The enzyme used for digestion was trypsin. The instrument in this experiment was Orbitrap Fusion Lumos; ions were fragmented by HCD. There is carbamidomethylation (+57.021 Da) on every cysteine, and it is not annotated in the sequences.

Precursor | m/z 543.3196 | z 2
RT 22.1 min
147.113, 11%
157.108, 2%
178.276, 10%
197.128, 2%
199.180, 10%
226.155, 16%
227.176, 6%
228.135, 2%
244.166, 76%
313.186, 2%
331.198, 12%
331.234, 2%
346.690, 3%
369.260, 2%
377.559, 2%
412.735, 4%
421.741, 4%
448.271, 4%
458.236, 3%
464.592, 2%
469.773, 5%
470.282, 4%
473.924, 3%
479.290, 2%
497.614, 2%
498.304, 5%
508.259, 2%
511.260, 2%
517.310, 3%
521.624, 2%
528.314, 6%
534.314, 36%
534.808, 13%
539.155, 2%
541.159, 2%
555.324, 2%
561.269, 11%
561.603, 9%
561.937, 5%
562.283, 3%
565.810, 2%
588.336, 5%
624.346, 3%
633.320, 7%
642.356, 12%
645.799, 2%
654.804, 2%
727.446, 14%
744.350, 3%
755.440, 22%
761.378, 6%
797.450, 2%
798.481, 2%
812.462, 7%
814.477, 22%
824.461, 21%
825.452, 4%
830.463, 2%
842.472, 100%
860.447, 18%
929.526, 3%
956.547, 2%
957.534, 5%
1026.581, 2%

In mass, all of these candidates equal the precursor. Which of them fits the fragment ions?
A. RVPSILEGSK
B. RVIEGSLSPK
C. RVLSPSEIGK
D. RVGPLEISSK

(B)

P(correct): 0.99
Fragment ions: 842.472 [b8]; 244.166 [y2]; 534.314 [precursor-H2O++]; 755.440 [b7]; 814.477 [a8]; 824.461 [b8-H2O]; 226.155 [y2-H2O]; 727.446 [a7]; 534.808 [precursor-NH3++]; 331.198 [y3]; 642.356 [b6]; 147.113 [y1]; 588.336 [y6]; 498.304 [b4]; 421.741 [b8++]; 412.735 [b8-H2O++]; 825.452 [b8-NH3]; 929.526 [y9]; 624.346 [b6-H2O]; 555.324 [b5]; 369.260 [b3]; 313.186 [y3-H2O]; 830.463 [y8]